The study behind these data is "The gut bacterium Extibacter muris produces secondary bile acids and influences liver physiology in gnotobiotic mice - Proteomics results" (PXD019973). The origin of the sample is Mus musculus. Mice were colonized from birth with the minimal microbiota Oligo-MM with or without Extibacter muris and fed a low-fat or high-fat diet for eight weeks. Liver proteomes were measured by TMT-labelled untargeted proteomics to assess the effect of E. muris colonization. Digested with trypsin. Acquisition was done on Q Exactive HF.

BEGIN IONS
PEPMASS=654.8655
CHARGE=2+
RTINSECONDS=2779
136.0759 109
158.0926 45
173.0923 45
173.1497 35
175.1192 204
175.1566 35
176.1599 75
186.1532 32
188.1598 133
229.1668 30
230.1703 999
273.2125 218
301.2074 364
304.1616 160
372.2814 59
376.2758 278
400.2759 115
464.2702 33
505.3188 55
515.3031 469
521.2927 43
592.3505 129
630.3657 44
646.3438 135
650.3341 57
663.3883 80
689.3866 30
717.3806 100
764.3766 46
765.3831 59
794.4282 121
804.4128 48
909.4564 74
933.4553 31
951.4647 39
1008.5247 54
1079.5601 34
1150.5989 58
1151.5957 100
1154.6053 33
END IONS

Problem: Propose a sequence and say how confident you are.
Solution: {"[TMT6plex]-AVDMASEK[TMT6plex]": "very strong"}

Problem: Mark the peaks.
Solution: tag ion (230.1703), b3 (515.3031), b1 (301.2074), y1 (376.2758), a1 (273.2125), b4 (646.3438), y3 (592.3505), y5 (794.4282), b2 (400.2759), b5 (717.3806), y4 (663.3883), y6 (909.4564), a2 (372.2814), y2 (505.3188), y7 (1008.5247), b6 (804.4128), b7 (933.4553), a5 (689.3866)

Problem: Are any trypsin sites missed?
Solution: No missed sites.

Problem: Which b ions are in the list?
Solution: b1, b2, b3, b4, b5, b6 and b7.

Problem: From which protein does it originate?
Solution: SAP domain-containing ribonucleoprotein (Sarnp, Q9D1J3), residues 81 to 88.